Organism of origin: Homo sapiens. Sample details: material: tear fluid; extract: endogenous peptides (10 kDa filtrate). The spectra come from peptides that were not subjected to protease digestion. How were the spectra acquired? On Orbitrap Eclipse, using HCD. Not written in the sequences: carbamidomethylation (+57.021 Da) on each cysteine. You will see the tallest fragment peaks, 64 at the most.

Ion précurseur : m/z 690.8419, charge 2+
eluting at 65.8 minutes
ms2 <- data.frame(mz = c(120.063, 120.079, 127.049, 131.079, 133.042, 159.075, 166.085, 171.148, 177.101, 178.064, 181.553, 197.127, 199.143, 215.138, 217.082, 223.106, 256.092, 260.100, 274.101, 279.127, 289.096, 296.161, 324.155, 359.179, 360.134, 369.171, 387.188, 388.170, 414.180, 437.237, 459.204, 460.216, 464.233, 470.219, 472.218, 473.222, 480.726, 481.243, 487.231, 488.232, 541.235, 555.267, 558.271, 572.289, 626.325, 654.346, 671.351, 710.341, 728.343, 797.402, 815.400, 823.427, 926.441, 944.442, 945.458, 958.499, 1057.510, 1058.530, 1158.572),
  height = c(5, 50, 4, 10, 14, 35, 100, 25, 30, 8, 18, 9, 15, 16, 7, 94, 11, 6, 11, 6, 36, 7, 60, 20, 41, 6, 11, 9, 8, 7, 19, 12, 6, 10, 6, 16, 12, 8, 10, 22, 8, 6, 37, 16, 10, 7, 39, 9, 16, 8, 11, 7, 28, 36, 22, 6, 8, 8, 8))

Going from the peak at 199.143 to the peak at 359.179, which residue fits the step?
The gap equals 160.036 and corresponds to cysteine (C) with carbamidomethylation, which has a residue mass of 160.031.

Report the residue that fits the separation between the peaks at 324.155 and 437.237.
Subtraction gives 113.082, which matches the residue mass of leucine or isoleucine (L/I) (113.084).

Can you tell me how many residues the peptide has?
It has 13 residues.

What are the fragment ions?
166.085: y1 +F, 223.106: y2 +G, 324.155: y3 +T, 437.237: y4 +I, 710.341: y7 +GSE, 823.427: y8 +L, 199.143: b2 +VV, 359.179: b3 +C, 487.231: b4 +Q, 558.271: b5 +A, 671.351: b6 +L, 815.400: b8 +GS, 944.442: b9 +E, 1057.510: b10 +I, 1158.572: b11 +T, 541.235: b5-NH3, 797.402: b8-H2O, 926.441: b9-H2O, 171.148: a2, 131.079: internal-TG-CO, 159.075: internal-TG, 197.127: internal-IT-H2O, 215.138: internal-IT, 217.082: internal-SE, 256.092: internal-GSE-H2O, 274.101: internal-GSE, 289.096: internal-CQ, 360.134: internal-CQA, 387.188: internal-LGSE, 120.079: imm F, 133.042: imm C(cam)

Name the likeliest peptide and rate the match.
VVCQALGSEITGF
Certainty: 0.99
Could also be: -

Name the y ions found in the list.
y1, y2, y3, y4, y7 and y8.

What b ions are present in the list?
b2, b3, b4, b5, b6, b8, b9, b10 and b11.

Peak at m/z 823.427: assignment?
That's y8 at m/z 823.427, in other words the last 8 residues (LGSEITGF), charge 1+.